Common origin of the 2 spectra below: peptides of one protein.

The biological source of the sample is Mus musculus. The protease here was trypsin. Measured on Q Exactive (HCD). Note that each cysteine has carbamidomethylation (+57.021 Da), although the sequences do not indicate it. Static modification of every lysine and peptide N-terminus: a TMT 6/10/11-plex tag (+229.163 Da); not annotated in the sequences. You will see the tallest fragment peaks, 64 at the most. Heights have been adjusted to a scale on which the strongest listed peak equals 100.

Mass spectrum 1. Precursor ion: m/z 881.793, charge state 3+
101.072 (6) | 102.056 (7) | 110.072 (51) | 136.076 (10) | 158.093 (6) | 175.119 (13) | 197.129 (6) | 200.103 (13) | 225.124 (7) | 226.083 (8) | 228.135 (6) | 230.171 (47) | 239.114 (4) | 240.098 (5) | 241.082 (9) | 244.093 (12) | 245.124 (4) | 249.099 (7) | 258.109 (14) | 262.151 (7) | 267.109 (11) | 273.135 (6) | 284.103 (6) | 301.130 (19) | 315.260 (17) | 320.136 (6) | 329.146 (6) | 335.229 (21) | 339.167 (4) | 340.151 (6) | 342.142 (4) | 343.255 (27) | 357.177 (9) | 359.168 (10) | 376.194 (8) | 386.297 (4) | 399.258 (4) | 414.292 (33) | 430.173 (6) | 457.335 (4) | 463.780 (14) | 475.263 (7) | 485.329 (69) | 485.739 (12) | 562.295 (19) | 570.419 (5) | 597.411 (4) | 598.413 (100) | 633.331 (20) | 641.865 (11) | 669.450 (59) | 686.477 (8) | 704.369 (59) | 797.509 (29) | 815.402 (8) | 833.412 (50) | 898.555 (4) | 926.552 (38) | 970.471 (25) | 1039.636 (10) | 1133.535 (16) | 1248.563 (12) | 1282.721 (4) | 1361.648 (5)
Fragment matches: b4 = 598.413, b3 = 485.329, b5 = 669.450, y7 = 704.369, immonium H = 110.072, y8 = 833.412, whole tag = 230.171, b7 = 926.552, b2 = 414.292, b6 = 797.509, b1 = 343.255, y9 = 970.471, y6 = 633.331, y5 = 562.295, internal YH = 301.130, a1 = 315.260, y10 = 1133.535, internal QE = 258.109, internal AQ = 200.103, y1 = 175.119, y9(2+) = 485.739, internal NE = 244.093, y11 = 1248.563, internal HE = 267.109, b8 = 1039.636, immonium Y = 136.076, y3-NH3 = 359.168, internal ELN = 357.177, internal NE-H2O = 226.083, y8-H2O = 815.402, y3 = 376.194, internal HE-H2O = 249.099, y4 = 475.263, y2 = 262.151, immonium E = 102.056, immonium Q = 101.072, y1-NH3 = 158.093, internal YHE = 430.173, internal AQE = 329.146, internal LN = 228.135, y5-NH3(2+) = 273.135, internal QE-H2O = 240.098, a4 = 570.419, y12 = 1361.648, a3 = 457.335, internal ELN-H2O = 339.167, internal HE-CO = 239.114, y2-NH3 = 245.124, a7 = 898.555, b10 = 1282.721, a2 = 386.297
Proposed peptide: IAALAQELNELDYHEAASVNSR (prob. 99%)

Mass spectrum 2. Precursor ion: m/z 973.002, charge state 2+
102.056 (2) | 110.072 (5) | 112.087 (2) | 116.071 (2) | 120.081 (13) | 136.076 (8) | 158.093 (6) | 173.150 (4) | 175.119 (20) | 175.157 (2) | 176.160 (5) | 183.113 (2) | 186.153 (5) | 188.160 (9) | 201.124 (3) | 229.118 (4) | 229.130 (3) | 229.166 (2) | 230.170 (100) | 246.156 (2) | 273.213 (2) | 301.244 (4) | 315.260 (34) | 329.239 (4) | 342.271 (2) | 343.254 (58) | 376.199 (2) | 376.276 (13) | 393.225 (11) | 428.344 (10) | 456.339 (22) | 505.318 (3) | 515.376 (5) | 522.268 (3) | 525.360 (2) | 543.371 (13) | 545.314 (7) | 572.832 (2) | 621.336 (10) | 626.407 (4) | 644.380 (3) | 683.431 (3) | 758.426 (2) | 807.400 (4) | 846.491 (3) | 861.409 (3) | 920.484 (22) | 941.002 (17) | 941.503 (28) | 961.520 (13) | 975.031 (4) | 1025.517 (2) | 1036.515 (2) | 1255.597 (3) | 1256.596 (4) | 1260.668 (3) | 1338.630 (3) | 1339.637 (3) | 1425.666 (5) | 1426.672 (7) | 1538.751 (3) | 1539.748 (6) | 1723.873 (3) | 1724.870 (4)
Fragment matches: whole tag = 230.170, b1 = 343.254, a1 = 315.260, parent-CH4SO(2+)+i = 941.503, y8 = 920.484, b2 = 456.339, y1 = 175.119, parent-CH4SO(2+) = 941.002, immonium F = 120.081, b7-CH4SO = 961.520, b3 = 543.371, y3 = 393.225, y5 = 621.336, a2 = 428.344, immonium Y = 136.076, y13-CH4SO+i = 1426.672, y1-NH3 = 158.093, y13-CH4SO = 1425.666, a3 = 515.376, internal DL = 229.118, y11+i = 1256.596, b4-CH4SO = 626.407, y7 = 807.400, y11 = 1255.597, y2-NH3 = 229.130, b6-CH4SO = 846.491, b5-CH4SO = 683.431, b10-CH4SO = 1260.668, y4 = 522.268, y12-CH4SO+i = 1339.637, internal IS = 201.124, y14-CH4SO = 1538.751, y12-CH4SO = 1338.630, y2 = 246.156, y3-NH3 = 376.199, b3-H2O = 525.360, immonium E = 102.056, internal IS-H2O = 183.113, immonium R-NH3 = 112.087, b7 = 1025.517
Proposed peptide: LISM[Oxidation]GYDLGEVEFAR (prob. 99%)

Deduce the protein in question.
Alpha-actinin-3 (Actn3, O88990).

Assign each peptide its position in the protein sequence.
IAALAQELNELDYHEAASVNSR (467-488), LISMGYDLGEVEFAR (788-802).

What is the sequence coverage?
Residues covered: 37; residues in the protein: 900; coverage: 4%.